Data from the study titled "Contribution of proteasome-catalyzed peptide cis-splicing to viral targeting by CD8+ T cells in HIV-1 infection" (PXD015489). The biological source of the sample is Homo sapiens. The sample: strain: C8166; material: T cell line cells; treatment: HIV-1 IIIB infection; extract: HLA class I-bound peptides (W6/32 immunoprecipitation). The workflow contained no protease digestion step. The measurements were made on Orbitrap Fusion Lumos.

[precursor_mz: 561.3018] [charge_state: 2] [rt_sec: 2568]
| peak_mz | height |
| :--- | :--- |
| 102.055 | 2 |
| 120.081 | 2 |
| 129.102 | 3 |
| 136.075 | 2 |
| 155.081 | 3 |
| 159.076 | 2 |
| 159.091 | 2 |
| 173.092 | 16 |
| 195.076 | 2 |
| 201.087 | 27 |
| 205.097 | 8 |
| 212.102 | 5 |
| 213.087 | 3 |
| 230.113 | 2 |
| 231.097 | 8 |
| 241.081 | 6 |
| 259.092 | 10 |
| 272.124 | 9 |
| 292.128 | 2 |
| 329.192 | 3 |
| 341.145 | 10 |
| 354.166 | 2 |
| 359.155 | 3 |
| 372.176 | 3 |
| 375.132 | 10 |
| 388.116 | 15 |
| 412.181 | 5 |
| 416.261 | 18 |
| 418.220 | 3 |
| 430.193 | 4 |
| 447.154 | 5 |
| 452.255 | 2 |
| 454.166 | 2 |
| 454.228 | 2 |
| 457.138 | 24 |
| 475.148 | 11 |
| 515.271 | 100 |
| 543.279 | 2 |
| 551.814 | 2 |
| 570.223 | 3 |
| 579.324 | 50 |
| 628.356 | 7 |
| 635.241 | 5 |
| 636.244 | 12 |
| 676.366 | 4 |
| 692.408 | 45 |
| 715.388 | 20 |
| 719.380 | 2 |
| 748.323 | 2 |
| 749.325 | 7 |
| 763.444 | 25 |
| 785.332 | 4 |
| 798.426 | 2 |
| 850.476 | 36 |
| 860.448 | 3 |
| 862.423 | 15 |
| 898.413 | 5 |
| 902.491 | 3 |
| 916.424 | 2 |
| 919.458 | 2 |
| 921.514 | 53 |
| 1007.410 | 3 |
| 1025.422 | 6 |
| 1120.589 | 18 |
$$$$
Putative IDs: {"AEASALYGRAL": 0.99}
Intensity explained: 47%; Cleavages seen: 7 of 10; Protein: Mitochondrial import receptor subunit TOM34 (TOMM34, Q15785); Species: Homo sapiens; Measured neutral mass: 1120.589 Da; Residues the ladder does not order: A1-E2, G8-R9, A10-L11
Fragment assignments:
921.514,y9
579.324,y5
692.408,y6
850.476,y8
201.087,b2
763.444,y7
416.261,y4
173.092,a2
341.145,b4-H2O
272.124,b3
412.181,b5-H2O
212.102,ASA-H2O internal
430.193,b5
359.155,b4
102.055,immonium E
136.075,immonium Y
230.113,ASA internal
159.076,AS internal
543.279,b6
452.255,y9-H2O^2
919.458,b9